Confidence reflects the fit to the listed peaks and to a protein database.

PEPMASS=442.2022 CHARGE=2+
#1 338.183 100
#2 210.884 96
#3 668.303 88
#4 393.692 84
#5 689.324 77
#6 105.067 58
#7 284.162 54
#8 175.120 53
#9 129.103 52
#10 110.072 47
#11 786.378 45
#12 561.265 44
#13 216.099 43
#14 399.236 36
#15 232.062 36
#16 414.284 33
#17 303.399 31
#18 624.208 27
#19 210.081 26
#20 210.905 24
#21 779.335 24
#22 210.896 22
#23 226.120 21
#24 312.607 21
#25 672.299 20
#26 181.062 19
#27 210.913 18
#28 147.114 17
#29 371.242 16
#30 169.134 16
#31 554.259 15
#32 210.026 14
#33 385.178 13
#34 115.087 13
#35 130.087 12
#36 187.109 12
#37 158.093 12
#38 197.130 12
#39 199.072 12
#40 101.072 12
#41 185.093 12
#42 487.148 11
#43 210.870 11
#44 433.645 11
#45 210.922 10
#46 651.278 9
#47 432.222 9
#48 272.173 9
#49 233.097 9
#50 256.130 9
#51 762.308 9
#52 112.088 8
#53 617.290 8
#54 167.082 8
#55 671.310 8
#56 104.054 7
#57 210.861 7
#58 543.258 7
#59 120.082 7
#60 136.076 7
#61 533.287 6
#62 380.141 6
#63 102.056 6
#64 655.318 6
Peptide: SQNTDYR
Certainty: probable, 95%
Mods: none
Calculated mass: 882.3832 Da
Mass error: +7.6 ppm
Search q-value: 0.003
From protein: Endonuclease (EndoG, Q7JXB9)
Organism: Drosophila melanogaster
Assignments: Imm-Q (101.072); Imm-R-NH3 (112.088); Imm-Y (136.076); y1-NH3 (158.093); y1 (175.120); b2-NH3 (199.072); b2 (216.099); y2 (338.183); y4 (554.259); y5-NH3 (651.278); y5 (668.303); y6-NH3 (779.335)

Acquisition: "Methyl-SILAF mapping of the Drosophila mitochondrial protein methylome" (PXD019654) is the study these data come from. This sample is of Drosophila melanogaster origin. enzyme=trypsin. The fragments were produced by HCD.